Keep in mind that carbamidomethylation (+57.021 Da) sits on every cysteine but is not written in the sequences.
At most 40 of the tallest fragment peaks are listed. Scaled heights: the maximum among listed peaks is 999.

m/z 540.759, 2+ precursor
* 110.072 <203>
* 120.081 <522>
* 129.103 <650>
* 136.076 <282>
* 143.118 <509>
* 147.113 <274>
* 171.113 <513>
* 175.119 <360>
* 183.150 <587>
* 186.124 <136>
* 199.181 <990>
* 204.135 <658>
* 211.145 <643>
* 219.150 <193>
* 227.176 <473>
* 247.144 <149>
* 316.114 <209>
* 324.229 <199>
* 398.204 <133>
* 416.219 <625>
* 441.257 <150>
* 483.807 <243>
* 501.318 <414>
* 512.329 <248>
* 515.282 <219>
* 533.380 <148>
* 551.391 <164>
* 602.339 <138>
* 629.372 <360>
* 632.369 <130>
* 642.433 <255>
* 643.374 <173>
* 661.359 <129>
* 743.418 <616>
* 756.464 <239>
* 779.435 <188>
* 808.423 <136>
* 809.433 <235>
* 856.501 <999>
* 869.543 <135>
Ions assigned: {"Imm-Y": 136.076, "y(1)": 175.119, "b(3)": 316.114, "y(4)": 602.339}
Ranking:
1) EGEYIQWR (prob. 0.90)
Calculated monoisotopic mass: 1079.5036 Da
Share of listed intensity explained: 7%
Cleavages seen: 3 of 7
Source protein: dihydroxy-acid dehydratase (NCU05683, Q7SBQ5)
Residues: 38-45

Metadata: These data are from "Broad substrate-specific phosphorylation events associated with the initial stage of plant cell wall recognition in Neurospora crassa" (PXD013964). The analysed material came from Neurospora crassa. Sample details: strain: FGSC 2489; genotype: wild type; medium: Vogel's salts, pre-grown on 2% sucrose; treatment: cellobiose; dose: 0.5%; time: 2 minute. Proteolytic enzyme: trypsin. The experiment used Q Exactive as its mass spectrometer.